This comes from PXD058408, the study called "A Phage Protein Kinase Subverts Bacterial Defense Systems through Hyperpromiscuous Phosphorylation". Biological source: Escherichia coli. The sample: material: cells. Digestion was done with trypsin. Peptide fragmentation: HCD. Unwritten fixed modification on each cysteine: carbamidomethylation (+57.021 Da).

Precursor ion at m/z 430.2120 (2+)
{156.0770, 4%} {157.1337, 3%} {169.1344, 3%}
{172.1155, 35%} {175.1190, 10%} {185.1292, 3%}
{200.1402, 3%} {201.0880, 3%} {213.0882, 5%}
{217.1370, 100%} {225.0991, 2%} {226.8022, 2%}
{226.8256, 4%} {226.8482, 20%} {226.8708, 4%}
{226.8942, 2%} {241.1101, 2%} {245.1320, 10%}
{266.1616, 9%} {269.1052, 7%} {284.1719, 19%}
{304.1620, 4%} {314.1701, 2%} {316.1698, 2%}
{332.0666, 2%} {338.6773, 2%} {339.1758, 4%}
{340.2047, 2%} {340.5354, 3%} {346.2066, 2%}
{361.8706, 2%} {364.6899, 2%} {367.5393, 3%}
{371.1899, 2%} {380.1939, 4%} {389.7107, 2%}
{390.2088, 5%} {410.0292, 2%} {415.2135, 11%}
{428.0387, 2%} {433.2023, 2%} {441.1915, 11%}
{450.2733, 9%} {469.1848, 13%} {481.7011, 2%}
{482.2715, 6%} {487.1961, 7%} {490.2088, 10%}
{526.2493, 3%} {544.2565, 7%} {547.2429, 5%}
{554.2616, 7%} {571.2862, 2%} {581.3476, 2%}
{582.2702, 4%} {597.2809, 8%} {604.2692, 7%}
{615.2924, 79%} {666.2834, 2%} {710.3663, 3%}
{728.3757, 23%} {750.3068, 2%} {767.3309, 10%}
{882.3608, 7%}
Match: MIAEMHK
Confidence: 99%
Other candidates: none in contention
Monoisotopic mass: 858.4092 Da; Explained intensity: 57%; Cleavages seen: 5 of 6; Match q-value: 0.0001; Neutral mass: 858.409 Da
Ions assigned:
{156.0770, 4%}[unknown] {157.1337, 3%}[internal IA-28] {169.1344, 3%}[unknown]
{172.1155, 35%}[unknown] {175.1190, 10%}[unknown] {185.1292, 3%}[internal IA]
{200.1402, 3%}[unknown] {201.0880, 3%}[internal AE] {213.0882, 5%}[unknown]
{217.1370, 100%}[a2] {225.0991, 2%}[unknown] {226.8022, 2%}[unknown]
{226.8256, 4%}[unknown] {226.8482, 20%}[unknown] {226.8708, 4%}[unknown]
{226.8942, 2%}[unknown] {241.1101, 2%}[internal MH-28] {245.1320, 10%}[b2]
{266.1616, 9%}[y2-18] {269.1052, 7%}[internal MH] {284.1719, 19%}[y2]
{304.1620, 4%}[unknown] {314.1701, 2%}[internal IAE] {316.1698, 2%}[b3]
{332.0666, 2%}[unknown] {338.6773, 2%}[unknown] {339.1758, 4%}[unknown]
{340.2047, 2%}[unknown] {340.5354, 3%}[unknown] {346.2066, 2%}[unknown]
{361.8706, 2%}[unknown] {364.6899, 2%}[y6^2] {367.5393, 3%}[unknown]
{371.1899, 2%}[unknown] {380.1939, 4%}[unknown] {389.7107, 2%}[unknown]
{390.2088, 5%}[unknown] {410.0292, 2%}[unknown] {415.2135, 11%}[y3]
{428.0387, 2%}[unknown] {433.2023, 2%}[unknown] {441.1915, 11%}[unknown]
{450.2733, 9%}[unknown] {469.1848, 13%}[internal AEMH] {481.7011, 2%}[unknown]
{482.2715, 6%}[unknown] {487.1961, 7%}[unknown] {490.2088, 10%}[unknown]
{526.2493, 3%}[y4-18] {544.2565, 7%}[y4] {547.2429, 5%}[unknown]
{554.2616, 7%}[unknown] {571.2862, 2%}[unknown] {581.3476, 2%}[unknown]
{582.2702, 4%}[unknown] {597.2809, 8%}[y5-18] {604.2692, 7%}[unknown]
{615.2924, 79%}[y5] {666.2834, 2%}[unknown] {710.3663, 3%}[y6-18]
{728.3757, 23%}[y6] {750.3068, 2%}[unknown] {767.3309, 10%}[unknown]
{882.3608, 7%}[unknown]